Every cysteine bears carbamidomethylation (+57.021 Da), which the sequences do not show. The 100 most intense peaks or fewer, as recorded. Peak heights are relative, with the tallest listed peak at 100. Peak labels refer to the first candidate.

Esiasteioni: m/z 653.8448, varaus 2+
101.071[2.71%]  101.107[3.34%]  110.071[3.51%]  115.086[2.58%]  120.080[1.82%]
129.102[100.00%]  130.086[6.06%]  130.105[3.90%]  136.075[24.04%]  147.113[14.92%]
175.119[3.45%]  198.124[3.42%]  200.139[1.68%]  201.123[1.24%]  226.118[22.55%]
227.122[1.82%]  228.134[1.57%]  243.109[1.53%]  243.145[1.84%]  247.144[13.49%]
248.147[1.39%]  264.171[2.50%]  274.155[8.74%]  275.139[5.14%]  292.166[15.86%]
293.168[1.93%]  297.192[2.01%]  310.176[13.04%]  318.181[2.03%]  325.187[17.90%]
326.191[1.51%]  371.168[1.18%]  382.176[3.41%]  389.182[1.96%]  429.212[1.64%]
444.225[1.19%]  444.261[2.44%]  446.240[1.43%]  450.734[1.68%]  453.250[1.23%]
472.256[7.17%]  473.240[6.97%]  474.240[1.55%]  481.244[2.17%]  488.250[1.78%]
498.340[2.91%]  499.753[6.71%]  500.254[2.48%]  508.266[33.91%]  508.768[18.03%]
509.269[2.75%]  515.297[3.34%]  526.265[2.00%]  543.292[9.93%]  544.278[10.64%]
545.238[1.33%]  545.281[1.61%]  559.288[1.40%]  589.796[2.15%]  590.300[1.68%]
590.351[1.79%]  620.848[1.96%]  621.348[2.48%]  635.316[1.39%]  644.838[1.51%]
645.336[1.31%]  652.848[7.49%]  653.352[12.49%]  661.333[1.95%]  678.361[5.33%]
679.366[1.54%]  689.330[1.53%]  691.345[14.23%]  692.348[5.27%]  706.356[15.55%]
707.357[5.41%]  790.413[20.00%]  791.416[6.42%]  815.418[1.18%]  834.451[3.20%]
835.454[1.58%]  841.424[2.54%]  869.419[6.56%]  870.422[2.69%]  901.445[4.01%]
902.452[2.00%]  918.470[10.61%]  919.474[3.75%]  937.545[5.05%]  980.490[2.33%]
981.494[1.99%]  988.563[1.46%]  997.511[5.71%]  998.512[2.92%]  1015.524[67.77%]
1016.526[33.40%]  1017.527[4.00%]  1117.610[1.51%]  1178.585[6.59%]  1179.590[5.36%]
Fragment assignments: y1+ = 147.113, y2+ = 310.176, y3+ = 473.240, y4+ = 544.278, y5+ = 691.345, y6+ = 790.413, y7+ = 918.470, y8+ = 1015.524, y8++ = 508.266, y9+ = 1178.585, y9++ = 589.796, b2+ = 292.166, b7+ = 834.451, b8+ = 997.511, y1-H2O+ = 129.102, y1-NH3+ = 130.086, y4-H2O+ = 526.265, y7-NH3+ = 901.445, y8-NH3++ = 499.753, b2-H2O+ = 274.155, b2-NH3+ = 275.139, b8-NH3+ = 980.490, a1+ = 101.107, a2+ = 264.171, prec-H2O++ = 644.838, internal-PQ-CO = 198.124, internal-QV-CO = 200.139, internal-PQ = 226.118, internal-QV = 228.134, internal-VF = 247.144, internal-VFA = 318.181, internal-PQV = 325.187, internal-FAY = 382.176, internal-YPQ = 389.182, internal-QVFA = 446.240, internal-PQVF = 472.256, internal-VFAY = 481.244, internal-YPQV = 488.250, internal-PQVFA = 543.292, internal-FAYY = 545.238, internal-PQVFAY = 706.356, Q immonium = 101.071, F immonium = 120.080, Y immonium = 136.075, y1-H2O+ M+1 = 130.105, internal-PQ M+1 = 227.122, internal-VF M+1 = 248.147, b2+ M+1 = 293.168, internal-PQV M+1 = 326.191, y3+ M+1 = 474.240, y8-NH3++ M+1 = 500.254, y8++ M+1 = 508.768, y8++ M+2 = 509.269, y4+ M+1 = 545.281, y9++ M+1 = 590.300, prec-H2O++ M+1 = 645.336, y5+ M+1 = 692.348, internal-PQVFAY M+1 = 707.357, y6+ M+1 = 791.416, b7+ M+1 = 835.454, y7-NH3+ M+1 = 902.452, y7+ M+1 = 919.474, b8-NH3+ M+1 = 981.494, b8+ M+1 = 998.512, y8+ M+1 = 1016.526, y8+ M+2 = 1017.527, y9+ M+1 = 1179.590
Sequence: KYPQVFAYYK
Confidence: 99%
Also possible: n/a
Elemental formula: C66H91N13O15
Monoisotopic mass: 1305.6758 Da
Error: -0.5 ppm
Observed mass: 1305.675 Da
Order not fixed by the main ion series: none

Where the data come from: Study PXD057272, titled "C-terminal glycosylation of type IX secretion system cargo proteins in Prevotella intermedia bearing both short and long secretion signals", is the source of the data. This sample is of Prevotella intermedia ATCC 25611 = DSM 20706 origin. Anaerobic culture 24 h; membrane, vesicle and culture fluid fractions; partial TFMS deglycosylation; SDS-PAGE into 12 gel segments, in-gel trypsin digestion; nanoLC-MS/MS on Orbitrap Fusion Lumos with FAIMS (-25/-45 V), HCD and targeted CID. The sample: strain: ATCC 25611; medium: brain-heart infusion and tryptic soy broth with hemin, vitamin K and cysteine; time: 24 h growth. Digested with trypsin. The mass spectrometer was Orbitrap Fusion Lumos.